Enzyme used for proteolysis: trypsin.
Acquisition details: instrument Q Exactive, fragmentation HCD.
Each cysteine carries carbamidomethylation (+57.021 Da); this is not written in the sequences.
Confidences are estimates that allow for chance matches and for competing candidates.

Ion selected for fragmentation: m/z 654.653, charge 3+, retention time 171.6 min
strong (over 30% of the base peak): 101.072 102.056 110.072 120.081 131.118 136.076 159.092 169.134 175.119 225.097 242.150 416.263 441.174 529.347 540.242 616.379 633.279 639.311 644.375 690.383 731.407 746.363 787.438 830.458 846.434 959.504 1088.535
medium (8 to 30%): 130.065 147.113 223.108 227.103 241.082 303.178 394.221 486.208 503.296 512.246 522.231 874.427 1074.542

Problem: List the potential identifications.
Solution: GHYGAFLQEEWDLLQR
P(correct): 0.99
Close rivals: none found

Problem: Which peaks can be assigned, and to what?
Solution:
m/z 101.072: Imm-Q
m/z 102.056: Imm-E
m/z 110.072: Imm-H
m/z 120.081: Imm-F
m/z 136.076: Imm-Y
m/z 159.092: Imm-W
m/z 175.119: y1+
m/z 242.150: int. LQ
m/z 303.178: y2+
m/z 416.263: y3+
m/z 486.208: b5+
m/z 529.347: y4+
m/z 633.279: b6+
m/z 644.375: y5+
m/z 746.363: b7+
m/z 830.458: y6+
m/z 874.427: b8+
m/z 959.504: y7+
m/z 1088.535: y8+

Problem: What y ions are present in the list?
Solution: y1, y2, y3, y4, y5, y6, y7 and y8.